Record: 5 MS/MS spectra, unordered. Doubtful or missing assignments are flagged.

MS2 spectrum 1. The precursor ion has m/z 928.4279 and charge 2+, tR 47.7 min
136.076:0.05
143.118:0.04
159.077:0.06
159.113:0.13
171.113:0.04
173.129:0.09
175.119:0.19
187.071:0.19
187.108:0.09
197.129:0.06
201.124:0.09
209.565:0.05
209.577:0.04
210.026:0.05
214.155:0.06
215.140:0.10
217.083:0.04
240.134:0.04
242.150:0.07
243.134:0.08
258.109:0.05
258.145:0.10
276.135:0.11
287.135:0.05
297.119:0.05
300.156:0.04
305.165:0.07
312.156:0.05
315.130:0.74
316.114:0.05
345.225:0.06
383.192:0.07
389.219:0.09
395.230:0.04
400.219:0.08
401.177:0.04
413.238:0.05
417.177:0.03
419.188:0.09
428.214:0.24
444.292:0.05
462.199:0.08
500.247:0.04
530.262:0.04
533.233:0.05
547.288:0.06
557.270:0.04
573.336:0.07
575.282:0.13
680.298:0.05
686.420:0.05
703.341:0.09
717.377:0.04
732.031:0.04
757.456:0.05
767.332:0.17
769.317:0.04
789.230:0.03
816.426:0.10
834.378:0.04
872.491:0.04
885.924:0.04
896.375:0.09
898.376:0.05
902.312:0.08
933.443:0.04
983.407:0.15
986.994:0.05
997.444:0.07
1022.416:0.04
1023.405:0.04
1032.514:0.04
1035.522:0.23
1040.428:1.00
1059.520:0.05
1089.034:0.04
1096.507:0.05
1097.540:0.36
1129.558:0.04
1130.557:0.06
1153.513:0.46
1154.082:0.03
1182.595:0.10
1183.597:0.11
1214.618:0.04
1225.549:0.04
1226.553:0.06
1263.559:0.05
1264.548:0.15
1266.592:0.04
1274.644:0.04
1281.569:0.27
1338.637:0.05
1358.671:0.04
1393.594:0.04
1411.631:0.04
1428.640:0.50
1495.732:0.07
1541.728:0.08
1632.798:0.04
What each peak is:
  175.12 y1
  419.19 y3
  533.23 y4
  680.30 y5
  767.33 y6
  896.38 y7
  983.41 y8
  1040.43 y9
  1153.51 y10
  1281.57 y11
  1428.64 y12
  1541.73 y13
  187.07 b2
  315.13 b3
  428.21 b4
  575.28 b5
  703.34 b6
  816.43 b7
  401.18 y3-H2O
  1022.42 y9-H2O
  1023.41 y9-NH3
  1263.56 y11-H2O
  1264.55 y11-NH3
  297.12 b3-H2O
  557.27 b5-H2O
  159.08 a2
  287.14 a3
  400.22 a4
  547.29 a5
  143.12 int IG-CO
  171.11 int IG
  214.16 int QI-CO
  217.08 int SE
  240.13 int IGS-H2O
  242.15 int QI
  258.11 int EQ
  258.15 int IGS
  276.14 int FQ
  389.22 int QIF
Shortlist:
1. GEQIFQIGSESFNN[Deamidated]ER (75%)
2. GEQIFQIGSESFN[Deamidated]NER (20%)
The site of the modification is ambiguous.
Protein: Asparaginase (ansA, Q0KAG0); Species: Cupriavidus necator; Measured neutral mass: 1854.841 Da

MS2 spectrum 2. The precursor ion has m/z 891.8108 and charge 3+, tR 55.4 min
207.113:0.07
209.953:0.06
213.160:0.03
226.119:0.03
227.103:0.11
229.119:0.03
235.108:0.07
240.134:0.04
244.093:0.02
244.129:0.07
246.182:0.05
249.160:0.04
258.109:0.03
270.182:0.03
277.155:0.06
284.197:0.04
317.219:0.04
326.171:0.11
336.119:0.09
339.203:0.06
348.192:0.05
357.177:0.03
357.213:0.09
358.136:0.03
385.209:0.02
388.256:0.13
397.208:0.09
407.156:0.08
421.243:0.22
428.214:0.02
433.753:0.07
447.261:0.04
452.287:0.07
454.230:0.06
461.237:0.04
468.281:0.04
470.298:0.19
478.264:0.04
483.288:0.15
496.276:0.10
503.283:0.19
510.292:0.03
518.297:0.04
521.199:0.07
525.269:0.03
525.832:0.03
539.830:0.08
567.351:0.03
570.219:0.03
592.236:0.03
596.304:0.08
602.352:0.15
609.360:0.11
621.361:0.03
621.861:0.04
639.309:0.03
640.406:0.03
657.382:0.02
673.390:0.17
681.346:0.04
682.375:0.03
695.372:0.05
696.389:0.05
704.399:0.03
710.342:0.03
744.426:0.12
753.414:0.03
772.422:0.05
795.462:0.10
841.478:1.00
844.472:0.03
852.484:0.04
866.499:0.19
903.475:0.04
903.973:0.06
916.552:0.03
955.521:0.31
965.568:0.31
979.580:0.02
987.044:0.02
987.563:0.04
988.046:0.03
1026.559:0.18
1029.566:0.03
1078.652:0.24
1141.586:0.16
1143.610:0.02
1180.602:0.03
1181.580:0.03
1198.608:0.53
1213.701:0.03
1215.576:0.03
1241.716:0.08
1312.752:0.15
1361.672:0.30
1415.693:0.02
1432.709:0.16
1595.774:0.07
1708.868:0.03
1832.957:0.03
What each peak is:
  246.18 y2
  317.22 y3
  388.26 y4
  503.28 y5
  602.35 y6
  673.39 y7
  744.43 y8
  841.48 y9
  421.24 y9^2+
  955.52 y10
  478.26 y10^2+
  1026.56 y11
  1141.59 y12
  1198.61 y13
  1361.67 y14
  681.35 y14^2+
  1432.71 y15
  1595.77 y16
  1708.87 y17
  229.12 b2
  357.21 b3
  470.30 b4
  567.35 b5
  696.39 b6
  795.46 b7
  866.50 b8
  433.75 b8^2+
  965.57 b9
  483.29 b9^2+
  1078.65 b10
  539.83 b10^2+
  1241.72 b11
  621.36 b11^2+
  1312.75 b12
  1832.96 b17
  1180.60 y13-H2O
  1181.58 y13-NH3
  1415.69 y15-NH3
  339.20 b3-H2O
  452.29 b4-H2O
  207.11 int YA-CO
  213.16 int VL
  227.10 int PE
  235.11 int YA
  240.13 int PAA
  244.09 int GN[Deamidated]A
  244.13 int DK
  249.16 int LY-CO
  258.11 int DAA
  270.18 int VAV
  277.16 int LY
  284.20 int AVL
  326.17 int PEV
  336.12 int YGN[Deamidated]
  348.19 int LYA
  357.18 int AAVD
  358.14 int GN[Deamidated]AN
  397.21 int PEVA
  407.16 int AYGN[Deamidated]
  447.26 int AVLY
  454.23 int PAAVD
  468.28 int KLPE
  496.28 int PEVAV
  525.27 int PAAVDA
  609.36 int PEVAVL
  621.86 b11^2+ M+1
Shortlist:
1. IDKLPEVAVLYAYGN[Deamidated]ANPAAVDAAVK (99%)
PTMs: deamidation on N15; Precursor error: +1.7 ppm; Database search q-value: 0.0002; Protein: Asparaginase (ansA, Q0KAG0); Species: Cupriavidus necator; Measured neutral mass: 2672.411 Da

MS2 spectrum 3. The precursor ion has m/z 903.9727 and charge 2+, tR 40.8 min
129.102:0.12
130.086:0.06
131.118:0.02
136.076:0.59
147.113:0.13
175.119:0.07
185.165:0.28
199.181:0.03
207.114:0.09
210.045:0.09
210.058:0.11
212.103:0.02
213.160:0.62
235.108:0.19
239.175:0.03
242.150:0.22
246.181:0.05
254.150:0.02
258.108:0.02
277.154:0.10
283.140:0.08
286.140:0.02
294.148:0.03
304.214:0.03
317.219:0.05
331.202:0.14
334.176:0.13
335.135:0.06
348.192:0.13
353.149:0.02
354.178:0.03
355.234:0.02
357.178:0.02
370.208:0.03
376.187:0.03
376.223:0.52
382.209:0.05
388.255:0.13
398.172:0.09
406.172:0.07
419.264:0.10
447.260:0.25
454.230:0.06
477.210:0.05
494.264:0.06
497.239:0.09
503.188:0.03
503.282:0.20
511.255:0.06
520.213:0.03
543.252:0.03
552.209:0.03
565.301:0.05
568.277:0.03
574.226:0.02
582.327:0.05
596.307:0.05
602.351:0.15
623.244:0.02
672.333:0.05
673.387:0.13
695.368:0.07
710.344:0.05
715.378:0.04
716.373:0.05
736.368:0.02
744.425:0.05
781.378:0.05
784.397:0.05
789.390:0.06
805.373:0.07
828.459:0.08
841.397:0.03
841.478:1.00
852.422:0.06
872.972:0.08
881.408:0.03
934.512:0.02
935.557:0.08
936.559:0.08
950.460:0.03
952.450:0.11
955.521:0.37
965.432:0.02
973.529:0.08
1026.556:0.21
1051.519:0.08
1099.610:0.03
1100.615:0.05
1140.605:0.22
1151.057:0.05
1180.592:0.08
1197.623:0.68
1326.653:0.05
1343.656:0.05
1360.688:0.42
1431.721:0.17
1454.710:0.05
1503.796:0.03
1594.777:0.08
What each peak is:
  147.11 y1
  246.18 y2
  317.22 y3
  388.26 y4
  503.28 y5
  602.35 y6
  673.39 y7
  744.43 y8
  841.48 y9
  955.52 y10
  1026.56 y11
  1140.61 y12
  1197.62 y13
  1360.69 y14
  1431.72 y15
  1594.78 y16
  213.16 b2
  376.22 b3
  447.26 b4
  852.42 b8
  129.10 y1-H2O
  130.09 y1-NH3
  1180.59 y13-NH3
  1343.66 y14-NH3
  672.33 y14-NH3^2+
  789.39 y16-NH3^2+
  185.17 a2
  419.26 a4
  207.11 int YA-CO
  212.10 int NP
  235.11 int YA
  242.15 int AAV
  258.11 int DAA
  277.15 int LY
  283.14 int ANP
  286.14 int AVD
  335.14 int YGN
  348.19 int LYA
  354.18 int ANPA
  357.18 int AAVD
  398.17 int YAY
  406.17 int AYGN
  454.23 int PAAVD
  511.26 int LYAY
  136.08 imm(Y)
Shortlist:
1. VLYAYGNANPAAVDAAVK (99%)
PTMs: none; Precursor error: -0.2 ppm; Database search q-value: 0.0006; Protein: Asparaginase (ansA, Q0KAG0); Species: Cupriavidus necator; Measured neutral mass: 1805.931 Da; Peptide ends: one end was not made by the enzyme

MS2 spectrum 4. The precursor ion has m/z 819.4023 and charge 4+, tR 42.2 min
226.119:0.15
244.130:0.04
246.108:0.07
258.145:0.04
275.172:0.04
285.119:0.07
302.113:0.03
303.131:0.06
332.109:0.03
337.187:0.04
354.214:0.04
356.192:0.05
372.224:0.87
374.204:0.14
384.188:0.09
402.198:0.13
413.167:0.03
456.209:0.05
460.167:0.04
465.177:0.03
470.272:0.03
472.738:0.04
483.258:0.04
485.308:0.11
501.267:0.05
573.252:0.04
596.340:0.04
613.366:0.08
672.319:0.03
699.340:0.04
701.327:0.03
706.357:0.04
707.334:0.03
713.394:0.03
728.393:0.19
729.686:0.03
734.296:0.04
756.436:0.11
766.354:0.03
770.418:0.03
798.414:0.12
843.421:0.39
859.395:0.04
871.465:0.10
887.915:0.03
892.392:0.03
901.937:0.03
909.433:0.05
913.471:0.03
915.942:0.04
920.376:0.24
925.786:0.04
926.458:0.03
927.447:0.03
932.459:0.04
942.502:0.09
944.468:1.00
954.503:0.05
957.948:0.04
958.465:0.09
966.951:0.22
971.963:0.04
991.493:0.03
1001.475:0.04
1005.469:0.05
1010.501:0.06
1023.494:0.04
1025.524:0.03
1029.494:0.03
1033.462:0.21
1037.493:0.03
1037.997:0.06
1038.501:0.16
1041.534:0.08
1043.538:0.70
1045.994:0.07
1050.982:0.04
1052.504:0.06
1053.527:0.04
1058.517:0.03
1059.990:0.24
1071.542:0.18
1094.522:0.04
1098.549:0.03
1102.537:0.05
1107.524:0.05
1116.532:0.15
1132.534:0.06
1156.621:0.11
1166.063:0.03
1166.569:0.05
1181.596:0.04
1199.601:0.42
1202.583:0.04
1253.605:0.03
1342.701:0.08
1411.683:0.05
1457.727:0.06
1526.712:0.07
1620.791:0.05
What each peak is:
  275.17 y2
  372.22 y3
  485.31 y4
  613.37 y5
  728.39 y6
  843.42 y7
  944.47 y8
  472.74 y8^2+
  1043.54 y9
  1156.62 y10
  1342.70 y11
  1457.73 y12
  1620.79 y13
  932.46 y15^2+
  1038.50 y17^2+
  1102.54 y18^2+
  958.47 y24^3+
  991.49 y25^3+
  1010.50 y26^3+
  1058.52 y28^3+
  246.11 b3
  303.13 b4
  402.20 b5
  501.27 b6
  756.44 b8
  871.47 b9
  942.50 b10
  1071.54 b11
  1199.60 b12
  1411.68 b14
  1526.71 b15
  909.43 b17^2+
  966.95 b18^2+
  1059.99 b19^2+
  1116.53 b20^2+
  1166.06 b21^2+
  258.15 y2-NH3
  354.21 y3-H2O
  596.34 y5-NH3
  926.46 y8-H2O
  927.45 y8-NH3
  1025.52 y9-H2O
  1029.49 y17-H2O^2+
  285.12 b4-H2O
  384.19 b5-H2O
  483.26 b6-H2O
  1053.53 b11-H2O
  1181.60 b12-H2O
  957.95 b18-H2O^2+
  1050.98 b19-H2O^2+
  1107.52 b20-H2O^2+
  374.20 a5
  226.12 int QP
  244.13 int DK
  302.11 int DW
  332.11 int TDD
  456.21 int PDDK
  460.17 int TDDQ
  465.18 int YDW
  470.27 int VVRN[Deamidated]
  734.30 int PDDKYD
  1166.57 b21^2+ M+1
Shortlist:
1. TGSGVVVRN[Deamidated]AEQPDDKYDWIVTDDQLPQK (99%)
PTMs: deamidation on N9; Precursor error: +0.3 ppm; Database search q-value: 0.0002; Protein: Asparaginase (ansA, Q0KAG0); Species: Cupriavidus necator; Measured neutral mass: 3273.580 Da

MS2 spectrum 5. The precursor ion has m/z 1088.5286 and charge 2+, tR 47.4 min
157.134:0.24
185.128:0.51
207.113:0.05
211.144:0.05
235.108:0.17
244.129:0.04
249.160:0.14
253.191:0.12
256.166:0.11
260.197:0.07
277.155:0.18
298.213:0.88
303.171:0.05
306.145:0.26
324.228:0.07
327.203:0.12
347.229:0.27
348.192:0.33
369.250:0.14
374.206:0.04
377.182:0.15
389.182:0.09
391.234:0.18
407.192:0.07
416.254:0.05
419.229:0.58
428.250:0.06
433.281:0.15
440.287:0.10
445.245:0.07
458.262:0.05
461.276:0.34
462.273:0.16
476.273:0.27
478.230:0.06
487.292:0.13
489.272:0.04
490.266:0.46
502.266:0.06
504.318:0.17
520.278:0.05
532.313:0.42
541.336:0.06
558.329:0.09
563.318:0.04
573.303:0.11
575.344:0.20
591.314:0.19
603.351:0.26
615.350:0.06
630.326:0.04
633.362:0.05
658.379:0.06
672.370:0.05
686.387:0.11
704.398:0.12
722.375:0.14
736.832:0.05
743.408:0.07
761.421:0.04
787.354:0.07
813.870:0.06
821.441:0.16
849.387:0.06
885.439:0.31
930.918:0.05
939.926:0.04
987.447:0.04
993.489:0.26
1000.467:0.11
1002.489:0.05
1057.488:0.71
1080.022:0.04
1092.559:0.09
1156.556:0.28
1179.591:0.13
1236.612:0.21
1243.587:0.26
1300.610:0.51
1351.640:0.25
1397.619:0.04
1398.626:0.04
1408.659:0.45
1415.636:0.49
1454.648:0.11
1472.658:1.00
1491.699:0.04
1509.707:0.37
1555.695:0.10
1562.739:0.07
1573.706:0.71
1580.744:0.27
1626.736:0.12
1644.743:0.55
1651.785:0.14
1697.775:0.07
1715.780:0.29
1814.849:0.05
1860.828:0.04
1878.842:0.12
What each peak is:
  260.20 y2
  347.23 y3
  476.27 y4
  575.34 y5
  722.38 y6
  885.44 y7
  1000.47 y8
  1057.49 y9
  1156.56 y10
  1243.59 y11
  1300.61 y12
  1415.64 y13
  1472.66 y14
  736.83 y14^2+
  1573.71 y15
  787.35 y15^2+
  1644.74 y16
  1715.78 y17
  1878.84 y18
  939.93 y18^2+
  185.13 b2
  298.21 b3
  461.28 b4
  532.31 b5
  603.35 b6
  704.40 b7
  761.42 b8
  458.26 y4-H2O
  658.38 y6-CH4SO
  821.44 y7-CH4SO
  993.49 y9-CH4SO
  1092.56 y10-CH4SO
  1179.59 y11-CH4SO
  1236.61 y12-CH4SO
  1351.64 y13-CH4SO
  1397.62 y13-H2O
  1408.66 y14-CH4SO
  1454.65 y14-H2O
  1509.71 y15-CH4SO
  1555.70 y15-H2O
  1580.74 y16-CH4SO
  1626.74 y16-H2O
  813.87 y16-H2O^2+
  1651.79 y17-CH4SO
  1697.78 y17-H2O
  849.39 y17-H2O^2+
  1814.85 y18-CH4SO
  1860.83 y18-H2O
  930.92 y18-H2O^2+
  686.39 b7-H2O
  743.41 b8-H2O
  1002.49 b11-H2O
  157.13 a2
  433.28 a4
  504.32 a5
  1080.02 prec-NH3^2+
  207.11 int YA-CO
  235.11 int YA
  244.13 int AAT
  249.16 int IY-CO
  277.16 int IY
  306.15 int YAA
  348.19 int IYA
  407.19 int YAAT
  419.23 int IYAA
  1398.63 y13-H2O M+1
Shortlist:
1. AIIYAATGN[Deamidated]GSVGDYM[Oxidation]VESLK (99%)
PTMs: deamidation on N9 and oxidation on M16; Precursor error: +1.0 ppm; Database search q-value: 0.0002; Protein: Asparaginase (ansA, Q0KAG0); Species: Cupriavidus necator; Measured neutral mass: 2175.043 Da

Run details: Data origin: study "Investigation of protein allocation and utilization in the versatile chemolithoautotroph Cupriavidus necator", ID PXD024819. Derived from Cupriavidus necator H16. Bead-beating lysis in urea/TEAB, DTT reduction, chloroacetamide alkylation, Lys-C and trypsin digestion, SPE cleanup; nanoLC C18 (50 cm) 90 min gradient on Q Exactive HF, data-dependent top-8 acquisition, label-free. Proteins were digested with trypsin. Acquired on Q Exactive HF with HCD.